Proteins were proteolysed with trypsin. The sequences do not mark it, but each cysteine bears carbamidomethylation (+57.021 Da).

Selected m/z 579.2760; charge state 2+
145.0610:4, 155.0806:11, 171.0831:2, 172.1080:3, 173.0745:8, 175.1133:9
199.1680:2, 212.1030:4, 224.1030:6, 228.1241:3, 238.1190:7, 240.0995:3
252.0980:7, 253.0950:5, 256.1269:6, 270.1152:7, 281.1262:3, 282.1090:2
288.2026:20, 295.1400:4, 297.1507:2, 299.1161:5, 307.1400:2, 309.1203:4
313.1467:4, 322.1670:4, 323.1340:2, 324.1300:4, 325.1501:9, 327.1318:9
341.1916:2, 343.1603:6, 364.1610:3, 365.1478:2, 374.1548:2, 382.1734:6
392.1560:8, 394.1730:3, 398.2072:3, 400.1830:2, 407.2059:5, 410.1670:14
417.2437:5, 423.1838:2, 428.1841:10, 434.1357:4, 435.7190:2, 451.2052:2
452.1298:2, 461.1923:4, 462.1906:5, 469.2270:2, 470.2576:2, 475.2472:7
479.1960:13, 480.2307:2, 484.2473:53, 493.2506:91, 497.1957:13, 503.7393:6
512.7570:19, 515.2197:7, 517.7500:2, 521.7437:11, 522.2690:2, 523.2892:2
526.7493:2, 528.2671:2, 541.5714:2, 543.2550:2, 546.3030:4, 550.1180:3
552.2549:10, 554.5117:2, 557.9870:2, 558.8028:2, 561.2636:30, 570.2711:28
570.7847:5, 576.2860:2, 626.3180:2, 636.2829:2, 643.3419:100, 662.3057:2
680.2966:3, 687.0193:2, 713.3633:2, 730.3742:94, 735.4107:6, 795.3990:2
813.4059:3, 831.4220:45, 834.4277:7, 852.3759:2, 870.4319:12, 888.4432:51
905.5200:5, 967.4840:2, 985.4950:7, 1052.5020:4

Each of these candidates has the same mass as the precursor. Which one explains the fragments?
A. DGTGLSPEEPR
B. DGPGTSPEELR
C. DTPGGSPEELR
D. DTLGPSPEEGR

Best fit: B
Count the b and y ions that match: 2 for A, 10 for B, 6 for C and 1 for D.

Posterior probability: 0.99
Identified fragments:
643.3419: y5
730.3742: y6
493.2506: y9++
484.2473: y9-H2O++
888.4432: y8
831.4220: y7
570.2711: precursor-H2O++
288.2026: y2
512.7570: y10-H2O++
410.1670: b5-H2O
497.1957: b6-H2O
870.4319: y8-H2O
155.0806: GP internal
428.1841: b5
327.1318: b4
252.0980: b3-H2O
985.4950: y9
343.1603: PGTS internal
417.2437: y3
407.2059: y7-H2O++
212.1030: GPG internal
309.1203: b4-H2O
145.0610: a2
813.4059: y7-H2O
400.1830: a5
626.3180: y5-NH3
469.2270: PEEL internal
435.7190: y8-H2O++
967.4840: y9-H2O